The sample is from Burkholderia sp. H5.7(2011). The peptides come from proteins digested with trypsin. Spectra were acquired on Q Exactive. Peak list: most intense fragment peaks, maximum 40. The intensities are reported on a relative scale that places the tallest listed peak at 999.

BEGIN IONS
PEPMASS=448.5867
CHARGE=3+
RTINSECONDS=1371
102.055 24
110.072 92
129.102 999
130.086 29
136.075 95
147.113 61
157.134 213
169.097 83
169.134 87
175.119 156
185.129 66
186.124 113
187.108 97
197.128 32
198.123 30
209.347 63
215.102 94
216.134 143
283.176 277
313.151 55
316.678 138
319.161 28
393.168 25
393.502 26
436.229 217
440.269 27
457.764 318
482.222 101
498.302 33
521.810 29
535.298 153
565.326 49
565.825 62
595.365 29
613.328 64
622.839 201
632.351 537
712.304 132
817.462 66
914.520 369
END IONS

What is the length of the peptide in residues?
12 amino acid residues.

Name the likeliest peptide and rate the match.
VDSKPGKPVFNR - firm, 99%

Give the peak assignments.
175.12 y1 +R
436.23 y3 +FN
535.30 y4 +V
632.35 y5 +P
316.68 y5^2
817.46 y7 +GK
914.52 y8 +P
457.76 y8^2
521.81 y9^2 +K
565.33 y10^2 +S
622.84 y11^2 +D
215.10 b2 +VD
187.11 a2
169.13 int PV-CO
186.12 int GK
197.13 int PV
198.12 int SK-H2O
216.13 int SK
283.18 int KPG
565.83 y10^2 M+1

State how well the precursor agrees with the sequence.
Error in ppm: +1.9 (calculated m/z 448.5859).

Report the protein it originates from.
Glutamine--tRNA ligase (glnS, A0AAQ0FIU2, Burkholderia cepacia), residues 546 to 557 (other genes whose proteins hold it: 1).

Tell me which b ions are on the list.
b2.

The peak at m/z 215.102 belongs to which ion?
m/z 215.102 is due to b2, that is, the first 2 residues (VD), charge 1+.